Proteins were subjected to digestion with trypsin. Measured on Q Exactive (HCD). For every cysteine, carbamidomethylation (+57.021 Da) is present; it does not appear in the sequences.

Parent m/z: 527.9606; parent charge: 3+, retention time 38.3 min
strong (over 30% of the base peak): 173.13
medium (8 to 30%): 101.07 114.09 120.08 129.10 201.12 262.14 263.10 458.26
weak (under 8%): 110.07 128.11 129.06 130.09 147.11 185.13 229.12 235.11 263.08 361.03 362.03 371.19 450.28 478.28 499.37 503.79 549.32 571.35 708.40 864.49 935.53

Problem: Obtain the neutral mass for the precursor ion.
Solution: Result 1580.860 Da; calc: (m/z − 1.00728) × 3.

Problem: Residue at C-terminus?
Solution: Lysine (K)

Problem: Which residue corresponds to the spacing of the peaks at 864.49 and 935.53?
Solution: Gap of 71.04 observed, consistent with residue mass 71.04 for alanine (A).

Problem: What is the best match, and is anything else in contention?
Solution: TVFDLAAGVHLPVDK (0.99)

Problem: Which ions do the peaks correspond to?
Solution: 173.13 is a2, 120.08 is imm(F), 201.12 is b2, 458.26 is y4, 263.10 is int. FD, 262.14 is y2, 129.10 is y1-18, 864.49 is y8, 235.11 is int. FD-28, 147.11 is y1, 110.07 is imm(H), 935.53 is y9, 185.13 is int. LA, 229.12 is int. DL, 371.19 is int. DLAA, 708.40 is y6, 571.35 is y5, 130.09 is y1-17, 503.79 is y10(2+)

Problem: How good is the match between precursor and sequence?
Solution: With a calculated m/z of 527.9594, the error comes to +2.4 ppm.

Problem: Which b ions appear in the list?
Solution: b2.